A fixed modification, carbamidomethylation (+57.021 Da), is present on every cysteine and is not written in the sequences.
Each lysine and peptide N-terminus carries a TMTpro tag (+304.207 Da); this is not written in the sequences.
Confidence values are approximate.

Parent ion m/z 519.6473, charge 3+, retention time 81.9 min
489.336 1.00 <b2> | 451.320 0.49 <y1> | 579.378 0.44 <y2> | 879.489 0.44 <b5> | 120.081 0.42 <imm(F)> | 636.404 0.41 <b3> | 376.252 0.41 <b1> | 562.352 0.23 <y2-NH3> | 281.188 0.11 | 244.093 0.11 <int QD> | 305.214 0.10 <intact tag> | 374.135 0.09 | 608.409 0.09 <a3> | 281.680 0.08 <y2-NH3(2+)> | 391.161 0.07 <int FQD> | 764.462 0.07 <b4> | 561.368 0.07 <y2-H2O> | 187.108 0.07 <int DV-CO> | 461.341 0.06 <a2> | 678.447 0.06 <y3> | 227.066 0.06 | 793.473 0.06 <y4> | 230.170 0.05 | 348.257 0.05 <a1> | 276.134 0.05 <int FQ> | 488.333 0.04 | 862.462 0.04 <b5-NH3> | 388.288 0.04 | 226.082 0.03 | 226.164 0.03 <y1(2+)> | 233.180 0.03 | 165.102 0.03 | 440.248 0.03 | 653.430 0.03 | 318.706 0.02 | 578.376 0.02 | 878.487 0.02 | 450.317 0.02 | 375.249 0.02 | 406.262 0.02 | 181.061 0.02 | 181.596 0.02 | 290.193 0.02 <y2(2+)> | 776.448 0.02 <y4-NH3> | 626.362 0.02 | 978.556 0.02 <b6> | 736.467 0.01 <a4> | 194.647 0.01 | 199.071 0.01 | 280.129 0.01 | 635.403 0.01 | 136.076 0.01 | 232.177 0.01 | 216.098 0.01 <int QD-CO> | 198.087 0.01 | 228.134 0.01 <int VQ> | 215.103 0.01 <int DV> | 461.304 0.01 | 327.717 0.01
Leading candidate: ALFQDVQK - 0.99
Chemical formula: C59[13C]14H119N13[15N]4O19; Mass error: -1.2 ppm; Bonds covered: 7 of 7; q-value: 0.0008; Measured neutral mass: 1555.920 Da; Order not shown by the fragments: none

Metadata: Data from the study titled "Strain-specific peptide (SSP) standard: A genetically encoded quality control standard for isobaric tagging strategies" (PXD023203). Source species: Mus musculus. A TMTpro 16-plex reference sample built from liver proteomes of eight genetically divergent mouse strains serves as a standard to measure reporter-ion interference, using peptides carrying strain-specific missense variants. The same mixed standard was injected in triplicate with three acquisition methods (high-resolution MS2, SPS-MS3, real-time-search MS3), each with and without FAIMS ion mobility. Mouse liver proteins digested with trypsin, peptides labelled with TMTpro 16-plex, pooled 1:1 across channels, C18 SPE; Orbitrap Eclipse LC-MS with hrMS2, SPS-MS3 or RTS-MS3 acquisition, with or without FAIMS. Sample details: material: liver; mixed channels: liver from 8 mouse strains (129S1/SvImJ, A/J, C57BL/6J, CAST/EiJ, NOD/ShiLtJ, NZO/HlLtJ, PWK/PhJ, WSB/EiJ). Digestion enzyme: trypsin. Spectra were acquired by HCD fragmentation; the instrument was Orbitrap Eclipse.